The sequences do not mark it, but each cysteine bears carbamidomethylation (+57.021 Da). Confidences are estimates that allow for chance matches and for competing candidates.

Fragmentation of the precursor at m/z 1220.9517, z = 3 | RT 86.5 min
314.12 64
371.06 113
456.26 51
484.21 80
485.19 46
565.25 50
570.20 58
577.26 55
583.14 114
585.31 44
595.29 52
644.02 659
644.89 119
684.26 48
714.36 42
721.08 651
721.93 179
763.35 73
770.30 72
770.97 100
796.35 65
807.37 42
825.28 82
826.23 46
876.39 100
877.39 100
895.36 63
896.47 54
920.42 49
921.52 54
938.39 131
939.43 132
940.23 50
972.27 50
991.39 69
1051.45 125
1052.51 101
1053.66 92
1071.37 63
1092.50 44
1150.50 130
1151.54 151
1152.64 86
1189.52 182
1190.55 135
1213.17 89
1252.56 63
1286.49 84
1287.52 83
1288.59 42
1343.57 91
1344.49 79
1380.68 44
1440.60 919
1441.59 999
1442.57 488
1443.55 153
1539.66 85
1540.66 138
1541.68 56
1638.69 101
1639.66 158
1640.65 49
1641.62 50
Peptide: PSAPWTGQIIVTEEEPSEGIVPGPPTDLSVTEATR
Confidence: 0.99
Modifications: none
Molecular formula: C161H254N40O57
Precursor error: +3.4 ppm
Explained intensity: 49%
From protein: Myomesin-1 (MYOM1, P52179)
Measured neutral mass: 3659.833 Da
Stretches of unproven order: P1-Q8, T12-E13, P16-I20, S29-V30, T31-R35
Fragment assignments:
577.26,y5+
763.35,y7+
876.39,y8+
991.39,y9+
1092.50,y10+
1189.52,y11+
595.29,y11++
1286.49,y12+
644.02,y12++
1343.57,y13+
1440.60,y14+
721.08,y14++
1539.66,y15+
770.30,y15++
825.28,b8+
938.39,b9+
1051.45,b10+
1150.50,b11+
1380.68,b13+
1638.69,b15+
807.37,b8-H2O+
826.23,b8+ isotope
1052.51,b10+ isotope
1190.55,y11+ isotope
1287.52,y12+ isotope
1344.49,y13+ isotope

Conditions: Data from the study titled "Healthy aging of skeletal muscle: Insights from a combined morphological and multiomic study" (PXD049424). The sample derives from Homo sapiens. Sample conditions: material: skeletal muscle biopsy; clinical group: healthy (no neuromuscular disorder); extract: whole tissue protein lysate, tryptic digest. Proteolytic enzyme: trypsin. Spectra were recorded on Orbitrap Fusion Lumos using HCD fragmentation. Fragment tolerance: 0.5 m/z.